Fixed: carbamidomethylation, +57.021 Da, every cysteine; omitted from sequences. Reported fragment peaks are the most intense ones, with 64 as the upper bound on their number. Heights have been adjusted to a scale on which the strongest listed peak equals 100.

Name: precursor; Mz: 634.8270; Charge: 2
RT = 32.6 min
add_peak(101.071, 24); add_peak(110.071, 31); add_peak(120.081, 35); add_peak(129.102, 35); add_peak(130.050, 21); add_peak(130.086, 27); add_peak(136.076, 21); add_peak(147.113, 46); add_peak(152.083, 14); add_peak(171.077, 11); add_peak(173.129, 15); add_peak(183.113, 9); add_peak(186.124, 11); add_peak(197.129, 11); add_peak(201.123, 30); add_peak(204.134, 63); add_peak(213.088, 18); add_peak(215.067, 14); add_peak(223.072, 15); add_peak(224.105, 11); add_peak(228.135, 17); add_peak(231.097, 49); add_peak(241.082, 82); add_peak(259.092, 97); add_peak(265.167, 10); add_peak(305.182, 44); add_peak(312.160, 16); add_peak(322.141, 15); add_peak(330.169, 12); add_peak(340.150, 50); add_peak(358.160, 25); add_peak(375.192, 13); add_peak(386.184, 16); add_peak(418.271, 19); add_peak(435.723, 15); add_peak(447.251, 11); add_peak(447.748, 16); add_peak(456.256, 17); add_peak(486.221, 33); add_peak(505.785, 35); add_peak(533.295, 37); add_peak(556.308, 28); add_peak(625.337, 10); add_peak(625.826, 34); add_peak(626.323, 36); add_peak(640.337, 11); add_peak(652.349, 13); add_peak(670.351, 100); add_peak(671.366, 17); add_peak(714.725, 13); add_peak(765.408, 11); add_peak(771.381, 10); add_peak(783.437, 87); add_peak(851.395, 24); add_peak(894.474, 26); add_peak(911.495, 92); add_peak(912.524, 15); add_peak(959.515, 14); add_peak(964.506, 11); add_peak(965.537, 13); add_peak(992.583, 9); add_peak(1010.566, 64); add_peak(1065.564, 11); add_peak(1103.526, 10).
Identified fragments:
y1 +K	147.113
y2 +G	204.134
y3 +T	305.182
y4 +I	418.271
y5 +D	533.295
y6 +H	670.351
y7 +I	783.437
y8 +Q	911.495
y8^2+	456.256
y9 +V	1010.566
y9^2+	505.785
y10^2+ +T	556.308
b2 +[Acetyl]-DT	259.092
b3 +V	358.160
b4 +Q	486.221
b7 +IHD	851.395
y1-18	129.102
y1-17	130.086
y2-18	186.124
y6-18	652.349
y8-17	894.474
y8-18^2+	447.251
b2-18	241.082
b3-18	340.150
a1	130.050
a2	231.097
a3	330.169
prec-18^2+	625.826
prec-17^2+	626.323
internal-TV-28	173.129
internal-TV-18	183.113
internal-TV	201.123
internal-VQ	228.135
immonium Q	101.071
immonium H	110.071
Best hit: [Acetyl]-DTVQIHDITGK
Confidence: very high
Alternatives: n/a
Mods: acetylation on the N-terminus
Calculated mass: 1267.6408 Da
Precursor error: -1.1 ppm
Share of listed intensity explained: 77%
Bond coverage: 10 of 10

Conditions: Sample species: Homo sapiens. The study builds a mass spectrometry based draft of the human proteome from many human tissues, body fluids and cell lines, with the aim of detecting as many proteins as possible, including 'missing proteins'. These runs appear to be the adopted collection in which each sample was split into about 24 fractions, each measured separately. The digest was prepared with trypsin. Fragmentation: HCD.